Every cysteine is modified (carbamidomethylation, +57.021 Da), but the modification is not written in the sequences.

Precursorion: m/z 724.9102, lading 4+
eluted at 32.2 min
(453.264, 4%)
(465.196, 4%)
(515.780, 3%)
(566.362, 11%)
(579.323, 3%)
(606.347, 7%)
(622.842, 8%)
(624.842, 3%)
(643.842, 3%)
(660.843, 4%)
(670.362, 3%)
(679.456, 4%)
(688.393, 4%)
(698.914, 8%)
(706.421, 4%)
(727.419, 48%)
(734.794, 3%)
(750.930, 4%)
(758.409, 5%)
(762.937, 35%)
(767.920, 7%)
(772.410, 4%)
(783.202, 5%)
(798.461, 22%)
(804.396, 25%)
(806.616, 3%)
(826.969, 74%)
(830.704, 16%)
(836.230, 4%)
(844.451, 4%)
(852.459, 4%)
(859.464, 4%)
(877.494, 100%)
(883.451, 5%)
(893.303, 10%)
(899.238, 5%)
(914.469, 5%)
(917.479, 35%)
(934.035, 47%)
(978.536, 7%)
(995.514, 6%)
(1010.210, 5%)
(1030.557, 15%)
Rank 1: [Acetyl]-ASYTPKNILITGAAGFIASHVANRLIR
Confidence: fairly confident
Molecular formula: C131H214N38O36
Monoisotopic mass: 2895.6083 Da
Intensity explained: 75%
Bonds covered: 10 of 26
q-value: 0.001
Source protein: Trifunctional UDP-glucose 4,6-dehydratase/UDP-4-keto-6-deoxy-D-glucose 3,5-epimerase/UDP-4-keto-L-rhamnose-reductase RHM1 (RHM1, Q9SYM5)
Location: 2-28
Precursor neutral mass: 2895.612 Da
Residues the ladder does not order: A1-T4, P5-N7, F16-R27
Peak annotations:
- 465.196: b4
- 515.780: b9++
- 566.362: PKNIL internal
- 622.842: b11++
- 698.914: y12++
- 727.419: y13++
- 762.937: y14++
- 798.461: y15++
- 804.396: b7
- 826.969: y16++
- 877.494: y17++
- 917.479: b8
- 934.035: y18++
- 1030.557: b9

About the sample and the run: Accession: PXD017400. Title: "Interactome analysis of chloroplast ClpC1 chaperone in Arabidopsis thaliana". The specimen is from Arabidopsis thaliana. Experimental condition: material: rosette leaf, StrepTactin affinity eluate. Proteolytic enzyme: trypsin. Which instrument? Q Exactive.